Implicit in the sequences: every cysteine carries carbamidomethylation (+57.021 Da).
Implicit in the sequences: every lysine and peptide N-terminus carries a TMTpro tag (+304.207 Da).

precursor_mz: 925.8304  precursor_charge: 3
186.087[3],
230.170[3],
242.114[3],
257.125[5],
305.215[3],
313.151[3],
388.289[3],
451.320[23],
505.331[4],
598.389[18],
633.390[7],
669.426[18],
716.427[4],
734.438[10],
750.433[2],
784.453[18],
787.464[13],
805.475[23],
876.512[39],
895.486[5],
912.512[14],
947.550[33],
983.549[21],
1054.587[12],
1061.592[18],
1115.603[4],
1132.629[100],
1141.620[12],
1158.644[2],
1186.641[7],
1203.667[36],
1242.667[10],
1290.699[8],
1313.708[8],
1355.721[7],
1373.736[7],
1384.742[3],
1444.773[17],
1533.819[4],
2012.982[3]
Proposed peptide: TVQTAAANAASTAATSAAQN(deam)AFK, 99%
Precursor mass error: -0.1 ppm | Explained intensity: 95% | Bond coverage: 21 of 22 | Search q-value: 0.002 | Protein: Secretory carrier-associated membrane protein 1 (Scamp1, P56603) | Protein positions: 312-334 | Taxon: Rattus norvegicus | Observed mass: 2774.469 Da | Residues whose order the peaks leave open: T1-V2
Fragment matches: b9 = 1132.629 | b6 = 876.512 | b10 = 1203.667 | b7 = 947.550 | b5 = 805.475 | y1 = 451.320 | y6 = 983.549 | b8 = 1061.592 | y2 = 598.389 | y4 = 784.453 | y3 = 669.426 | b13-18 = 1444.773 | y5 = 912.512 | b5-18 = 787.464 | y7 = 1054.587 | y8 = 1141.620 | y9 = 1242.667 | b4 = 734.438 | b11 = 1290.699 | y10 = 1313.708 | b3 = 633.390 | b12-18 = 1373.736 | b10-17 = 1186.641 | y5-17 = 895.486 | internal-AAN = 257.125 | b4-18 = 716.427 | b9-17 = 1115.603 | b14 = 1533.819 | b2 = 505.331 | y11 = 1384.742 | cleaved tag = 305.215 | internal-AN = 186.087

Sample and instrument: organism=Rattus norvegicus. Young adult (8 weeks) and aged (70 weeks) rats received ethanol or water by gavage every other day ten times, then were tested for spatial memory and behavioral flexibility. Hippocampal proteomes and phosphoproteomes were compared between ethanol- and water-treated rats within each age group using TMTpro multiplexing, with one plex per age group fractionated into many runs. Peptides were generated by digestion with trypsin. The instrument used was Q Exactive HF.